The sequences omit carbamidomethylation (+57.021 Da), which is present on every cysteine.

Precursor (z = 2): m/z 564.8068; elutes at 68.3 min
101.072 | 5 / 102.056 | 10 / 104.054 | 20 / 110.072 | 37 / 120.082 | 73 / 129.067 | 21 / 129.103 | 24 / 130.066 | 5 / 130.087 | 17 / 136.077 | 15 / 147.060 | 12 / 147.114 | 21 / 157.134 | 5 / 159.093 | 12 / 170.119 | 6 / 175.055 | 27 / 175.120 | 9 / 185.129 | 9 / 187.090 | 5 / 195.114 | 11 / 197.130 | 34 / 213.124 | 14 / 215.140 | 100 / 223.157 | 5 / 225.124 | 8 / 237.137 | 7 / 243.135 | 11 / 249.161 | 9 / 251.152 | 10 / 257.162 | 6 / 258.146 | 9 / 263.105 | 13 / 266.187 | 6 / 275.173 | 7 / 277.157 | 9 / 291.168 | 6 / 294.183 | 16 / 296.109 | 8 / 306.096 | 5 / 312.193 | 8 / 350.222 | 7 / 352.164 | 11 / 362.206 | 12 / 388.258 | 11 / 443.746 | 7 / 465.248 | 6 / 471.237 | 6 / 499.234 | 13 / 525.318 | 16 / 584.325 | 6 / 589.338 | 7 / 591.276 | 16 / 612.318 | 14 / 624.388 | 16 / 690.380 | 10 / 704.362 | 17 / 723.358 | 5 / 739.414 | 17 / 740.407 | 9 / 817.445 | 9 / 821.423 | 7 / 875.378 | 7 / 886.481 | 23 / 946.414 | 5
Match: EIFDVHLQK
Reliability: 0.99
Other contenders: nothing close
Chemical formula: C52H81N13O15
Theoretical neutral mass: 1127.5975 Da
Share of listed intensity explained: 57%
Species: Candida albicans
Peak assignments: {"immonium Q": 101.072, "a1": 102.056, "immonium H": 110.072, "immonium F": 120.082, "y1-H2O": 129.103, "y1-NH3": 130.087, "y1": 147.114, "a2": 215.140, "internal HL-CO": 223.157, "b2-H2O": 225.124, "internal VH": 237.137, "b2": 243.135, "internal HL": 251.152, "y2-H2O": 257.162, "y2-NH3": 258.146, "internal FD": 263.105, "y2": 275.173, "internal VHL": 350.222, "internal DVH": 352.164, "a3": 362.206, "y3": 388.258, "y7^2+": 443.746, "internal DVHL": 465.248, "internal FDVH": 499.234, "y4": 525.318, "y5": 624.388, "y6": 739.414, "y7": 886.481}

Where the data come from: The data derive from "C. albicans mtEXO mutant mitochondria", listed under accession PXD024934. This one is from Candida albicans. Conditions of this sample: material: isolated mitochondria; extract: FASP trypsin digest. The digesting enzyme was trypsin. Note that the data were acquired on LTQ Orbitrap Elite with HCD fragmentation.